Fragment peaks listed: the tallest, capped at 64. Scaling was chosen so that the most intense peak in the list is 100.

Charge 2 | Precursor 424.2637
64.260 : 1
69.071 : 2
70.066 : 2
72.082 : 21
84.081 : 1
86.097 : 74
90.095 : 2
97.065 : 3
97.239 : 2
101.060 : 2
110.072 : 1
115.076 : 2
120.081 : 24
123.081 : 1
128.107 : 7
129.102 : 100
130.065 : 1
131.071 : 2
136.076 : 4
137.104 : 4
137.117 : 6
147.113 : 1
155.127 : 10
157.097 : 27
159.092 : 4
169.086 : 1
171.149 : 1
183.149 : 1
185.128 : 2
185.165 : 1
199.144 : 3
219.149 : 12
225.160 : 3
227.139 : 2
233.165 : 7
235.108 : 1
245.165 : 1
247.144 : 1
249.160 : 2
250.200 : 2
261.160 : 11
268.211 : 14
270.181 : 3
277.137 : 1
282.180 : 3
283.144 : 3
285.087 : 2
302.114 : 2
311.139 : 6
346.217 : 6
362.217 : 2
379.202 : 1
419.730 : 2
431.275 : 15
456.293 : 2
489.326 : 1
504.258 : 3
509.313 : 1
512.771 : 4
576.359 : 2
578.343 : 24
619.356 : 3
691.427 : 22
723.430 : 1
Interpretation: GVIFYLK(+8)
Estimated confidence: confident
Alternatives: none found
Modifications: a heavy SILAC label on K7; Elemental formula: C37[13C]6H66N6[15N]2O9; Mass error: +4.0 ppm; Explained intensity: 79%; Cleavages seen: 5 of 6; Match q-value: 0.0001; Order taken from the database: G1-V2
Fragment matches: 72.082 (V immonium) | 86.097 (L/I immonium) | 120.081 (F immonium) | 129.102 (a2) | 136.076 (Y immonium) | 137.117 (y1-18) | 155.127 (y1) | 157.097 (b2) | 233.165 (IF-28 internal) | 250.200 (y2-18) | 261.160 (IF internal) | 268.211 (y2) | 270.181 (b3) | 283.144 (FY-28 internal) | 311.139 (FY internal) | 346.217 (y5^2) | 431.275 (y3) | 578.343 (y4) | 691.427 (y5)

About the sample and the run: The sample comes from Drosophila melanogaster. The sample: strain: S2R+; material: cells; silac mix: Hakai knockdown (heavy) vs lacZ control knockdown (light), forward. The digest was prepared with trypsin. Setup: Q Exactive Plus, HCD.